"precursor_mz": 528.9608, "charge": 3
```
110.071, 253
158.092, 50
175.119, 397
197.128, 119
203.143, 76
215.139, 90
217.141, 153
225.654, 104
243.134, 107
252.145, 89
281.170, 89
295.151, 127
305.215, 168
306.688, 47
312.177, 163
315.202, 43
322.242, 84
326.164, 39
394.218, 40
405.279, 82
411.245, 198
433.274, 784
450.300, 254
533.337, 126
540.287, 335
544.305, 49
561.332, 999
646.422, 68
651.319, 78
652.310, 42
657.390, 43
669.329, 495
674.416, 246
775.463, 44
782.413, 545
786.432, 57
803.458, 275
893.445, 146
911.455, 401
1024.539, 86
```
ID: [TMTpro]-QQLELEEVHR [0.99]
PTMs: a TMTpro tag on the N-terminus | Molecular formula: C62[13C]7H114N18[15N]2O22 | Error: +0.9 ppm | Explained intensity: 86% | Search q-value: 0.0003 | Protein: Centrosomal protein of 131 kDa (CEP131, Q9UPN4) | Location: 1029-1038 | Species: Homo sapiens
Fragment matches:
110.07: imm. H
158.09: y1-NH3
175.12: y1
215.14: internal LE-CO
243.13: internal LE
295.15: y2-NH3
305.22: intact tag
312.18: y2
326.16: y5-H2O(2+)
394.22: y3-NH3
405.28: a1
411.25: y3
433.27: b1
533.34: a2
540.29: y4
544.31: b2-NH3
561.33: b2
646.42: a3
651.32: y5-H2O
652.31: y5-NH3
657.39: b3-NH3
669.33: y5
674.42: b3
775.46: a4
782.41: y6
786.43: b4-NH3
803.46: b4
893.45: y7-H2O
911.46: y7
1024.54: y8

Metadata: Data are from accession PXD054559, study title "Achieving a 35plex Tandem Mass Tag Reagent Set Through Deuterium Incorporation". Taxon: Homo sapiens. Recorded for this sample: material: cells. Proteins were proteolysed with trypsin. Ion dissociation was performed by HCD.